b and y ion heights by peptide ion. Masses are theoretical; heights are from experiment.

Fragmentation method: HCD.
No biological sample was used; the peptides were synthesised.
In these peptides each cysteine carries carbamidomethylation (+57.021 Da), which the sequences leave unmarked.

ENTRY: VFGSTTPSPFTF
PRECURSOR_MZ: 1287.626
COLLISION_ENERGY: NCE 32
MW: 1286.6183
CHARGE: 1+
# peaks
peak_mz:247.144 | y:5 | assignment:b2
peak_mz:267.134 | y:16 | assignment:y2
peak_mz:304.166 | y:5 | assignment:b3
peak_mz:391.198 | y:4 | assignment:b4
peak_mz:414.202 | y:6 | assignment:y3
peak_mz:511.255 | y:100 | assignment:y4
peak_mz:593.293 | y:3 | assignment:b6
peak_mz:598.287 | y:15 | assignment:y5
peak_mz:695.340 | y:92 | assignment:y6
peak_mz:777.378 | y:4 | assignment:b8
peak_mz:796.388 | y:13 | assignment:y7

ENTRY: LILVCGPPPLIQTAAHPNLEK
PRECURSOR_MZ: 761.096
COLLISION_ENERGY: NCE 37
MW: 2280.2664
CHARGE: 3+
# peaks
peak_mz:147.113 | y:13 | assignment:y1
peak_mz:227.175 | y:100 | assignment:b2
peak_mz:340.259 | y:34 | assignment:b3
peak_mz:503.282 | y:8 | assignment:y4
peak_mz:600.335 | y:50 | assignment:y5
peak_mz:716.401 | y:7 | assignment:y13^2
peak_mz:737.394 | y:8 | assignment:y6
peak_mz:764.928 | y:37 | assignment:y14^2
peak_mz:808.431 | y:4 | assignment:y7
peak_mz:813.454 | y:15 | assignment:y15^2
peak_mz:841.965 | y:5 | assignment:y16^2
peak_mz:879.468 | y:8 | assignment:y8
peak_mz:980.516 | y:12 | assignment:y9
peak_mz:1108.575 | y:11 | assignment:y10
peak_mz:1221.659 | y:7 | assignment:y11
peak_mz:1334.743 | y:5 | assignment:y12
peak_mz:1431.795 | y:23 | assignment:y13
peak_mz:1528.848 | y:19 | assignment:y14

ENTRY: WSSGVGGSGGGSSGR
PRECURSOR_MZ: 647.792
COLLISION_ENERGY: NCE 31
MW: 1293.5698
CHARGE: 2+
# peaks
peak_mz:175.119 | y:1 | assignment:y1
peak_mz:232.140 | y:1 | assignment:y2
peak_mz:274.119 | y:8 | assignment:b2
peak_mz:319.172 | y:2 | assignment:y3
peak_mz:332.654 | y:1 | assignment:y8^2
peak_mz:361.151 | y:1 | assignment:b3
peak_mz:389.676 | y:1 | assignment:y10^2
peak_mz:406.204 | y:2 | assignment:y4
peak_mz:418.172 | y:3 | assignment:b4
peak_mz:439.210 | y:2 | assignment:y11^2
peak_mz:463.226 | y:3 | assignment:y5
peak_mz:467.720 | y:2 | assignment:y12^2
peak_mz:511.237 | y:3 | assignment:y13^2
peak_mz:517.241 | y:5 | assignment:b5
peak_mz:520.247 | y:5 | assignment:y6
peak_mz:554.753 | y:1 | assignment:y14^2
peak_mz:577.269 | y:14 | assignment:y7
peak_mz:664.301 | y:11 | assignment:y8
peak_mz:718.315 | y:1 | assignment:b8
peak_mz:721.322 | y:21 | assignment:y9
peak_mz:778.344 | y:100 | assignment:y10
peak_mz:877.412 | y:10 | assignment:y11
peak_mz:934.434 | y:19 | assignment:y12
peak_mz:1021.466 | y:30 | assignment:y13
peak_mz:1108.498 | y:18 | assignment:y14

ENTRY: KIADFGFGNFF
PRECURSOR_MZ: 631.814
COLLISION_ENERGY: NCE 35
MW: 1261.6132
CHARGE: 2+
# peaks
peak_mz:166.086 | y:100 | assignment:y1
peak_mz:242.186 | y:8 | assignment:b2
peak_mz:313.155 | y:64 | assignment:y2
peak_mz:313.223 | y:17 | assignment:b3
peak_mz:316.674 | y:2 | assignment:b6^2
peak_mz:390.208 | y:3 | assignment:b7^2
peak_mz:418.719 | y:4 | assignment:b8^2
peak_mz:427.198 | y:2 | assignment:y3
peak_mz:428.250 | y:28 | assignment:b4
peak_mz:475.740 | y:2 | assignment:b9^2
peak_mz:484.219 | y:1 | assignment:y4
peak_mz:549.274 | y:16 | assignment:b10^2
peak_mz:575.319 | y:18 | assignment:b5
peak_mz:632.340 | y:35 | assignment:b6
peak_mz:688.309 | y:1 | assignment:y6
peak_mz:779.409 | y:29 | assignment:b7
peak_mz:836.430 | y:21 | assignment:b8
peak_mz:950.473 | y:73 | assignment:b9
peak_mz:1097.542 | y:11 | assignment:b10

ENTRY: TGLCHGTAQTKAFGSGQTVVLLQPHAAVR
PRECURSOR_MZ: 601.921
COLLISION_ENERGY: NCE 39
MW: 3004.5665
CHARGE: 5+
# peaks
peak_mz:159.076 | y:7 | assignment:b2
peak_mz:173.116 | y:1 | assignment:y3^2
peak_mz:175.119 | y:24 | assignment:y1
peak_mz:272.160 | y:4 | assignment:b3
peak_mz:274.187 | y:2 | assignment:y2
peak_mz:277.164 | y:11 | assignment:y5^2
peak_mz:325.690 | y:19 | assignment:y6^2
peak_mz:345.224 | y:7 | assignment:y3
peak_mz:364.163 | y:3 | assignment:b7^2
peak_mz:389.720 | y:2 | assignment:y7^2
peak_mz:416.262 | y:15 | assignment:y4
peak_mz:432.191 | y:3 | assignment:b4
peak_mz:446.262 | y:4 | assignment:y8^2
peak_mz:502.804 | y:6 | assignment:y9^2
peak_mz:552.338 | y:5 | assignment:y10^2
peak_mz:553.320 | y:12 | assignment:y5
peak_mz:569.250 | y:7 | assignment:b5
peak_mz:578.282 | y:1 | assignment:b11^2
peak_mz:613.801 | y:2 | assignment:b12^2
peak_mz:626.271 | y:5 | assignment:b6
peak_mz:650.373 | y:100 | assignment:y6
peak_mz:687.335 | y:3 | assignment:b13^2
peak_mz:727.319 | y:4 | assignment:b7
peak_mz:759.362 | y:2 | assignment:b15^2
peak_mz:778.432 | y:20 | assignment:y7
peak_mz:787.873 | y:3 | assignment:b16^2
peak_mz:798.356 | y:7 | assignment:b8
peak_mz:851.902 | y:3 | assignment:b17^2
peak_mz:891.516 | y:18 | assignment:y8
peak_mz:926.415 | y:8 | assignment:b9
peak_mz:1004.600 | y:7 | assignment:y9
peak_mz:1027.463 | y:4 | assignment:b10
peak_mz:1103.668 | y:2 | assignment:y10

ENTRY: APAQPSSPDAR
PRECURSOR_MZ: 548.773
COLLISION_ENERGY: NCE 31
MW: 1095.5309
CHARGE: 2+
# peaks
peak_mz:169.097 | y:22 | assignment:b2
peak_mz:175.119 | y:11 | assignment:y1
peak_mz:240.134 | y:16 | assignment:b3
peak_mz:246.156 | y:27 | assignment:y2
peak_mz:365.180 | y:6 | assignment:y7^2
peak_mz:368.193 | y:32 | assignment:b4
peak_mz:458.236 | y:5 | assignment:y4
peak_mz:513.254 | y:16 | assignment:y10^2
peak_mz:632.300 | y:6 | assignment:y6
peak_mz:729.353 | y:100 | assignment:y7
peak_mz:851.389 | y:7 | assignment:b9
peak_mz:857.411 | y:5 | assignment:y8
peak_mz:928.448 | y:16 | assignment:y9

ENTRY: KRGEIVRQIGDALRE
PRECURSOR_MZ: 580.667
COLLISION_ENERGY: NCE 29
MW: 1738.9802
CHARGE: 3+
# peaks
peak_mz:148.060 | y:22 | assignment:y1
peak_mz:285.203 | y:4 | assignment:b2
peak_mz:342.214 | y:3 | assignment:b6^2
peak_mz:420.264 | y:33 | assignment:b7^2
peak_mz:471.267 | y:7 | assignment:b4
peak_mz:484.293 | y:5 | assignment:b8^2
peak_mz:488.283 | y:52 | assignment:y4
peak_mz:529.291 | y:3 | assignment:y9^2
peak_mz:540.835 | y:5 | assignment:b9^2
peak_mz:584.352 | y:4 | assignment:b5
peak_mz:603.310 | y:4 | assignment:y5
peak_mz:626.860 | y:100 | assignment:b11^2
peak_mz:635.367 | y:10 | assignment:y11^2
peak_mz:660.331 | y:21 | assignment:y6
peak_mz:662.378 | y:18 | assignment:b12^2
peak_mz:718.920 | y:19 | assignment:b13^2
peak_mz:728.399 | y:34 | assignment:y13^2
peak_mz:773.415 | y:7 | assignment:y7
peak_mz:901.474 | y:12 | assignment:y8

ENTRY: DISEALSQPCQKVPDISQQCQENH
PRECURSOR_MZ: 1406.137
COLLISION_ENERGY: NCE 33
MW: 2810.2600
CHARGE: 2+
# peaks
peak_mz:156.077 | y:48 | assignment:y1
peak_mz:229.118 | y:14 | assignment:b2
peak_mz:270.120 | y:44 | assignment:y2
peak_mz:316.150 | y:12 | assignment:b3
peak_mz:399.162 | y:20 | assignment:y3
peak_mz:445.193 | y:25 | assignment:b4
peak_mz:516.230 | y:100 | assignment:b5
peak_mz:527.221 | y:12 | assignment:y4
peak_mz:629.314 | y:41 | assignment:b6
peak_mz:687.252 | y:27 | assignment:y5
peak_mz:716.346 | y:17 | assignment:b7
peak_mz:815.310 | y:11 | assignment:y6
peak_mz:844.405 | y:7 | assignment:b8
peak_mz:935.912 | y:1 | assignment:y15^2
peak_mz:943.369 | y:5 | assignment:y7
peak_mz:984.439 | y:19 | assignment:y16^2
peak_mz:1030.401 | y:24 | assignment:y8
peak_mz:1048.468 | y:2 | assignment:y17^2
peak_mz:1091.984 | y:7 | assignment:y18^2
peak_mz:1101.488 | y:1 | assignment:b10
peak_mz:1143.485 | y:14 | assignment:y9
peak_mz:1148.526 | y:3 | assignment:y19^2
peak_mz:1184.044 | y:3 | assignment:y20^2
peak_mz:1248.566 | y:1 | assignment:y21^2
peak_mz:1258.512 | y:2 | assignment:y10
peak_mz:1292.082 | y:2 | assignment:y22^2
peak_mz:1348.624 | y:1 | assignment:y23^2
peak_mz:1355.564 | y:10 | assignment:y11
peak_mz:1456.710 | y:1 | assignment:b13